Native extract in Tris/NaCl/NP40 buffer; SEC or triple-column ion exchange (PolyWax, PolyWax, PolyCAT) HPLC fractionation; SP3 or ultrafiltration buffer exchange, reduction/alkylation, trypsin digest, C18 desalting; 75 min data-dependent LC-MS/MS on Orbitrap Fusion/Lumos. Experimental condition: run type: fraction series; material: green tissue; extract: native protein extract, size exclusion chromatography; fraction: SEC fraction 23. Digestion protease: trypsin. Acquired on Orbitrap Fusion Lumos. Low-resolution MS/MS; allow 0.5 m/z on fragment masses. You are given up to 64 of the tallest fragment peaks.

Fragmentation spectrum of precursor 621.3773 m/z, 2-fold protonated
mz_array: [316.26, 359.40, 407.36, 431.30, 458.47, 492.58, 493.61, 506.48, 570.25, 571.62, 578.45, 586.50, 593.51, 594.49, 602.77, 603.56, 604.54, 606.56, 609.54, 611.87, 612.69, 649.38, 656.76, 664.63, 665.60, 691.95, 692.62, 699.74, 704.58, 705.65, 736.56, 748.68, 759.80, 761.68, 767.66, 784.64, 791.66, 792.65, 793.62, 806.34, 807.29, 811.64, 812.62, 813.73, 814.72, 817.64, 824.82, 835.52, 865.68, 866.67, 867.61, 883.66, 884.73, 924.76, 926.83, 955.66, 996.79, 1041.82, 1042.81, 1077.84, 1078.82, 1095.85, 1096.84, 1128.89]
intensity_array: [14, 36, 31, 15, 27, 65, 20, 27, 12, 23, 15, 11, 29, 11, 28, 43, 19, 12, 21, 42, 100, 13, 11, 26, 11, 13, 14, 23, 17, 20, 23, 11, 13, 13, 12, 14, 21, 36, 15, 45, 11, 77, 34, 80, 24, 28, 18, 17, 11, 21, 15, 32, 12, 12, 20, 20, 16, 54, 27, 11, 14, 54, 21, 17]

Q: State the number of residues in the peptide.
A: Length: 11 residues.

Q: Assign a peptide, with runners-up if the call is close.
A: LSDLNQLVLVK (high, 99%)

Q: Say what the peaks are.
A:
- y3+, 359.40
- y4+, 458.47
- y5+, 571.62
- y6+, 699.74
- y7+, 813.73
- y7++, 407.36
- y8+, 926.83
- y9+, 1041.82
- y10+, 1128.89
- b3+, 316.26
- b7+, 784.64
- b8+, 883.66
- b9+, 996.79
- b10+, 1095.85
- b7-NH3+, 767.66
- b8-H2O+, 865.68
- b8-NH3+, 866.67
- b10-H2O+, 1077.84
- b10-NH3+, 1078.82
- precursor-H2O++, 612.69
- y7+ isotope, 814.72
- b8-NH3+ isotope, 867.61
- b8+ isotope, 884.73
- y9+ isotope, 1042.81
- b10+ isotope, 1096.84